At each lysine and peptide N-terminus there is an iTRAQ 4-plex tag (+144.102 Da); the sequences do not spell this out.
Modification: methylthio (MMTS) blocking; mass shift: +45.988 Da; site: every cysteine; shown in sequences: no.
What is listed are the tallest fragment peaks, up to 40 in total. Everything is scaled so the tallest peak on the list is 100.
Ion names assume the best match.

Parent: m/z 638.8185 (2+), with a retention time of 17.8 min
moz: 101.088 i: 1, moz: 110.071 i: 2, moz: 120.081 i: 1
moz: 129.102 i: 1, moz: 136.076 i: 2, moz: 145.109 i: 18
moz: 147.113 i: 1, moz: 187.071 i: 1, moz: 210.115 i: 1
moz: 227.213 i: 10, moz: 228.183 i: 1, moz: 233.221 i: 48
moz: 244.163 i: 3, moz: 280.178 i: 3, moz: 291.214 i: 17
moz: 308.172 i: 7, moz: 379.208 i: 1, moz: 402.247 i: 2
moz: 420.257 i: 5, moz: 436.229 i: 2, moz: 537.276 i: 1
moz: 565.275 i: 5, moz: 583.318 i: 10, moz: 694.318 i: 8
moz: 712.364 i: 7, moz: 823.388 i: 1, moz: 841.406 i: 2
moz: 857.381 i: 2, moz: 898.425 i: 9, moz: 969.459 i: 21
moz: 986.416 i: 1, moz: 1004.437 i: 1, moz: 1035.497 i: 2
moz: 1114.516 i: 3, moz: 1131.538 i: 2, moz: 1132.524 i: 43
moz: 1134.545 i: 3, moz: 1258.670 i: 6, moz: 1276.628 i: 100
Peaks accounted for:
* 291.214 = y1
* 420.257 = y2
* 583.318 = y3
* 712.364 = y4
* 841.406 = y5
* 898.425 = y6
* 969.459 = y7
* 308.172 = b1
* 379.208 = b2
* 436.229 = b3
* 565.275 = b4
* 694.318 = b5
* 857.381 = b6
* 986.416 = b7
* 402.247 = y2-H2O
* 823.388 = y5-H2O
* 280.178 = a1
* 537.276 = a4
* 1276.628 = prec
* 136.076 = immonium Y
* 145.109 = tag ion
Call: YAGEEYEK - 99%
Modifications: only the fixed ones; Elemental formula: C52[13C]6H85N11[15N]2O19; Precursor mass error: -0.2 ppm; Bonds covered: 7 of 7; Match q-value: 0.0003; Order not fixed by the main ion series: none

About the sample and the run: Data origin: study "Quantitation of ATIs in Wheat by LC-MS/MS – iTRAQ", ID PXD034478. Species listed for the study: Triticum aestivum and Triticum turgidum subsp. durum. Amylase/trypsin inhibitors (ATIs) were silenced in common wheat (Bobwhite, by RNAi) and durum wheat (Svevo, by CRISPR-Cas9 editing), and controls and silenced lines were compared by several LC-MS/MS quantitation approaches. In this iTRAQ dataset each durum or common wheat repetition combined the control cultivar (two channels) and one silenced line (two channels) in a 4-plex, fractionated into 12 high-pH fractions. Conditions of this sample: material: wholemeal flour (grain); extract: total extractable protein (50% 1-propanol, Tris-HCl, DTT), tryptic peptides; itraq mix: control cultivar (114, 116) and ATI-silenced line (115, 117). Protease for the digest: trypsin. Measurements were performed with Q Exactive HF as the instrument.